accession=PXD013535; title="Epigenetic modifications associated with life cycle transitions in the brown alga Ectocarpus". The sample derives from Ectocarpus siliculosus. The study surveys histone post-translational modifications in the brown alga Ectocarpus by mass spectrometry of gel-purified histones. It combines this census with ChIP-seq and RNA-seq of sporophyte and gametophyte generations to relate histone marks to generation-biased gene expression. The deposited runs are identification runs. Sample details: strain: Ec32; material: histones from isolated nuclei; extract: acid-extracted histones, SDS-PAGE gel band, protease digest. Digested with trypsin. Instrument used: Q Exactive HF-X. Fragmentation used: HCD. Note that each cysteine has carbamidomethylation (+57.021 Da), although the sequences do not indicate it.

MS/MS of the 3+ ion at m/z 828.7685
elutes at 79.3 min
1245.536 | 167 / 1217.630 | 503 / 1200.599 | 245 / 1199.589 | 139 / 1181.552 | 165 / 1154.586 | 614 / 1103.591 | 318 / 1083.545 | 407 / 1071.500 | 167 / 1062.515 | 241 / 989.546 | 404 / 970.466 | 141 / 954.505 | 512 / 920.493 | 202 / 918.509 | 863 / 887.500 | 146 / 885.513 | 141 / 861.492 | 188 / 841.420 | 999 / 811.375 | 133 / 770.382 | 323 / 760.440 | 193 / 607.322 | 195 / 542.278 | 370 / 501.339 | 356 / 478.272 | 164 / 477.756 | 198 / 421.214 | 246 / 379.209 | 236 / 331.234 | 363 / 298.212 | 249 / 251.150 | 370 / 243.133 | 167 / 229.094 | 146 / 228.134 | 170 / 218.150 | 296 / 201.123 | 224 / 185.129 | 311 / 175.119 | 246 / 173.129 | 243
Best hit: LHQVEYAIEAINNAGTCVGILAK
Certainty: high
Other possibilities: -
Modifications: only the fixed ones
Mass error: -0.2 ppm
Matched intensity: 80%
Bonds covered: 17 of 22
Protein match: Proteasome subunit alpha type (Esi_0056_0116, D8LQ20)
Position in protein: 18-40
Residues whose order the peaks leave open: L1-H2, V4-E5, C17-V18, G19-I20, A22-K23
Annotation:
AI internal	185.129
y2-NH3	201.123
y2	218.150
QV internal	228.134
NN internal	229.094
IE internal	243.133
b2	251.150
ILA internal	298.212
y3	331.234
b3	379.209
b7++	421.214
b8++	477.756
y5	501.339
b9++	542.278
b5	607.322
y7	760.440
b6	770.382
b7	841.420
y8	861.492
y9	918.509
b8	954.505
y10	989.546
b9	1083.545
y11	1103.591
b10	1154.586
y12-NH3	1200.599
y12	1217.630